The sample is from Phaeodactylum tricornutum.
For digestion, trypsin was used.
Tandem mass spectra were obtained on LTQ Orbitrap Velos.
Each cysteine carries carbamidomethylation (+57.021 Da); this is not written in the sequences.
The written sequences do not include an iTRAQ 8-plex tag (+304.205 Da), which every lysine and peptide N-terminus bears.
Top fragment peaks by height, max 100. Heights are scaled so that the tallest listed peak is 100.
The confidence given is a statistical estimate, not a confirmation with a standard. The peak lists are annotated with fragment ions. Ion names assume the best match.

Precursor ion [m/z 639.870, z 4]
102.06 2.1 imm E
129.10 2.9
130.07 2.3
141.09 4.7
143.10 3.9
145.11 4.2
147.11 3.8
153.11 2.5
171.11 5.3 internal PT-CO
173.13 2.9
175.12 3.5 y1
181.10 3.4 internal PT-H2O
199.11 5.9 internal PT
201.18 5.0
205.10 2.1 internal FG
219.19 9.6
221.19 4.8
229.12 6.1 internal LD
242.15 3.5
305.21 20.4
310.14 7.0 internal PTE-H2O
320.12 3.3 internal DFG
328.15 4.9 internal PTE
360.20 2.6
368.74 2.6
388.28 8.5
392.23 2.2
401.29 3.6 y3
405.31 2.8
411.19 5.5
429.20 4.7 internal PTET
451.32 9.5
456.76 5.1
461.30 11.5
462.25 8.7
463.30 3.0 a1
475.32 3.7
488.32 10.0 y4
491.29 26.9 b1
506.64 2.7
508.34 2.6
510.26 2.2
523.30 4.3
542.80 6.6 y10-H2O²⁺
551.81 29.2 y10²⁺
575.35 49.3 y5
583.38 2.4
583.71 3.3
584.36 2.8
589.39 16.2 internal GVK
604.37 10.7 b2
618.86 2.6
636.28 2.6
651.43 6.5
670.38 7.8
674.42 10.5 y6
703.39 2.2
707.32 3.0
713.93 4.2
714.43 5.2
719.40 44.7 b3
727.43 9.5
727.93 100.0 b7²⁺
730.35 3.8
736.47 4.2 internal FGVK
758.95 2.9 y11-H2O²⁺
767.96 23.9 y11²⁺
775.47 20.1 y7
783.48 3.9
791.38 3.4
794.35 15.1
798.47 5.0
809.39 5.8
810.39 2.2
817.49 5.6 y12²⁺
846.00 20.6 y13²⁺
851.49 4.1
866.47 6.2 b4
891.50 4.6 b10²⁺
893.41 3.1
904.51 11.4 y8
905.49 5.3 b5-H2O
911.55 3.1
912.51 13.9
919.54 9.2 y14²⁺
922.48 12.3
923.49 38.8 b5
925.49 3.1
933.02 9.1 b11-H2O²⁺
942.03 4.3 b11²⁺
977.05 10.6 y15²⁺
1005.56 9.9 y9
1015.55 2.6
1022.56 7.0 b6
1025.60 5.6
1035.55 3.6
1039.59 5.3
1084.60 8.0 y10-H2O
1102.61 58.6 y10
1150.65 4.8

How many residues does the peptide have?
A total of 17 residues.

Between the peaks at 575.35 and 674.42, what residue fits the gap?
The step is 99.07; valine (V) has residue mass 99.07 and matches it.

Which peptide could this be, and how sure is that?
WLDFGVKPTETVSSLLR, very high

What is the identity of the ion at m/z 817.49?
That's y12²⁺ at m/z 817.49, in other words the last 12 residues (VKPTETVSSLLR), charge 2+.

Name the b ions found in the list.
b1, b2, b3, b4, b5, b6, b7, b10 and b11.

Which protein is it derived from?
Small ribosomal subunit protein bS16c (rps16, Q5D704), residues 56 to 72.

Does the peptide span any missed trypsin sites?
Zero.